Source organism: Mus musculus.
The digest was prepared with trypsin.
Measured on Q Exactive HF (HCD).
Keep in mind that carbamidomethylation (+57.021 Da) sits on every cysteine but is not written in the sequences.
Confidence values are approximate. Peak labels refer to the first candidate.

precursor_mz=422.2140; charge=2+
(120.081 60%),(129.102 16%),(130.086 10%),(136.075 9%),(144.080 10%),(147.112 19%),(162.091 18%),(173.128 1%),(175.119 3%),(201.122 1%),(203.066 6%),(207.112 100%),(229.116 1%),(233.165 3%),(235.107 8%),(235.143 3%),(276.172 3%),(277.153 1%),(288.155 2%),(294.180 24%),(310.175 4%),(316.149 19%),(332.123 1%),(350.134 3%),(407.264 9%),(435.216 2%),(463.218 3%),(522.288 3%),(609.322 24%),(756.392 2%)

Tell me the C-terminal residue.
K (lysine).

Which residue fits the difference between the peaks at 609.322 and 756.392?
Here the gap is 147.070, a match for phenylalanine (F) with its residue mass of 147.068.

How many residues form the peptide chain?
Its length is 7 residues.

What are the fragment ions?
ion	m/z
y1	147.112
y2	294.180
y3	407.264
y4	522.288
y5	609.322
y6	756.392
b2	235.107
y1-H2O	129.102
y1-NH3	130.086
y2-H2O	276.172
y2-NH3	277.153
a2	207.112
int DL-CO	201.122
int SD	203.066
int DL	229.116
int SDL	316.149
int FSD-H2O	332.123
int FSD	350.134
int FSDL	463.218
immonium F	120.081

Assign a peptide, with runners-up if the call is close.
1. SFSDLFK [almost certain]

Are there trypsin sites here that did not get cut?
Zero.

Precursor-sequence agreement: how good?
Compared with the calculated m/z (422.2160), the error amounts to -4.7 ppm.

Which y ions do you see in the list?
y1, y2, y3, y4, y5 and y6.